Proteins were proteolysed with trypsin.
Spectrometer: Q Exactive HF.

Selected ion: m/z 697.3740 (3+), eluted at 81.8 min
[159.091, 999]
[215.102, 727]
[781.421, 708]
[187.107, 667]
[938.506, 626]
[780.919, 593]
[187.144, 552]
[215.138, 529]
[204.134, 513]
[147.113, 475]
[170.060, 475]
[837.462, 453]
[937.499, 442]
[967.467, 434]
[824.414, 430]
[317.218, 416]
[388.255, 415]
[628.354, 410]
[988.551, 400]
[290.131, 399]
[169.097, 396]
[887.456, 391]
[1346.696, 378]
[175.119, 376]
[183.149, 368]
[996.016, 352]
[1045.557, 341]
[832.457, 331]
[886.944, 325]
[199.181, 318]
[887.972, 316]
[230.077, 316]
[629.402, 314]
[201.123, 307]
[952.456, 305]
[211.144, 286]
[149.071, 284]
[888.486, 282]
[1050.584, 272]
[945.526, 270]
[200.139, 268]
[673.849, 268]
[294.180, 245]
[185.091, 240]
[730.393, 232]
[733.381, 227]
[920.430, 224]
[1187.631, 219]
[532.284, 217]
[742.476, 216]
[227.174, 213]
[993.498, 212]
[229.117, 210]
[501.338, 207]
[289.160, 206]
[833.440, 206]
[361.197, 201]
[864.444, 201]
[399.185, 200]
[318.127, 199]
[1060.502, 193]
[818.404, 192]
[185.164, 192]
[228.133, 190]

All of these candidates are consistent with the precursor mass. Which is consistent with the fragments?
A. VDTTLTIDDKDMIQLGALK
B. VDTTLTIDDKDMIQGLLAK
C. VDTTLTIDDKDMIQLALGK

C

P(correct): 99%
Fragment ions: y1 at 147.113; y2 at 204.134; y3 at 317.218; y4 at 388.255; y5 at 501.338; y6 at 629.402; y7 at 742.476; y9 at 988.551; y12 at 1346.696; y12^2+ at 673.849; y13^2+ at 730.393; y14^2+ at 780.919; y15^2+ at 837.462; y16^2+ at 887.972; y17^2+ at 938.506; y18^2+ at 996.016; b2 at 215.102; b16^2+ at 887.456; b4-H2O at 399.185; a2 at 187.107; precursor^2+ at 1045.557; internal DTT at 318.127; y14^2+ isotope at 781.421